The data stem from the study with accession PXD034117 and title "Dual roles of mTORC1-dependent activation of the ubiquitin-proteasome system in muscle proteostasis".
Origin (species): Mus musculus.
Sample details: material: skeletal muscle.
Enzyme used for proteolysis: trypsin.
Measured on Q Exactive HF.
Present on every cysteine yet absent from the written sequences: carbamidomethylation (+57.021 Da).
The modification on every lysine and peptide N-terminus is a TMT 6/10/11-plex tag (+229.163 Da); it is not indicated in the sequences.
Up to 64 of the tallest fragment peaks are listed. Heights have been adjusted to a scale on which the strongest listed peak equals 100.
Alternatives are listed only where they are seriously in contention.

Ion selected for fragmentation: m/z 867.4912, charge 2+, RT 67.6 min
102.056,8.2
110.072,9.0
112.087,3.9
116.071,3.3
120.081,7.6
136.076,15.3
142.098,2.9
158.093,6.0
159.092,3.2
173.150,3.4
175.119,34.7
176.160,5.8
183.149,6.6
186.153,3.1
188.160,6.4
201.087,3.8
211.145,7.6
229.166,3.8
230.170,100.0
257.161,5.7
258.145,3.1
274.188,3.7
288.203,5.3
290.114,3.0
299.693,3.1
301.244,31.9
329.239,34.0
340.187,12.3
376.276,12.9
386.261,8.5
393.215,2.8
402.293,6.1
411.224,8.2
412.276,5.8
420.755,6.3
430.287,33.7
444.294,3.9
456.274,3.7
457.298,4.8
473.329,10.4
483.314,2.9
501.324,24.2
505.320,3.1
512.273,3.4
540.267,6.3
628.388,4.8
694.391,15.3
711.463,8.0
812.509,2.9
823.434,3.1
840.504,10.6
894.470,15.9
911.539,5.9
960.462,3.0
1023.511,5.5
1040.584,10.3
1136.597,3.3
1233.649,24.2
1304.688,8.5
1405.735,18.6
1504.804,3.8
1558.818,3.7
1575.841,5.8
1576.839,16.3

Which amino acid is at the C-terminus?
That is arginine (R).

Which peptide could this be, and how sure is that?
VTAPLEAEYSGLVR (firm)

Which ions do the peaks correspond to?
y1 at 175.119 | y2 at 274.188 | y4 at 444.294 | y6 at 694.391 | y7 at 823.434 | y8 at 894.470 | y9 at 1023.511 | y10 at 1136.597 | y11 at 1233.649 | y12 at 1304.688 | y13 at 1405.735 | b1 at 329.239 | b2 at 430.287 | b3 at 501.324 | b5 at 711.463 | b6 at 840.504 | b7 at 911.539 | b8 at 1040.584 | y1-NH3 at 158.093 | y2-NH3 at 257.161 | b2-H2O at 412.276 | b3-H2O at 483.314 | a1 at 301.244 | a2 at 402.293 | a3 at 473.329 | a6 at 812.509 | internal-PL-CO at 183.149 | internal-EA at 201.087 | internal-PL at 211.145 | internal-SGL at 258.145 | internal-PLE at 340.187 | internal-APLE at 411.224 | internal-PLEAE at 540.267 | immonium E at 102.056 | immonium R-NH3 at 112.087 | immonium Y at 136.076 | whole tag at 230.170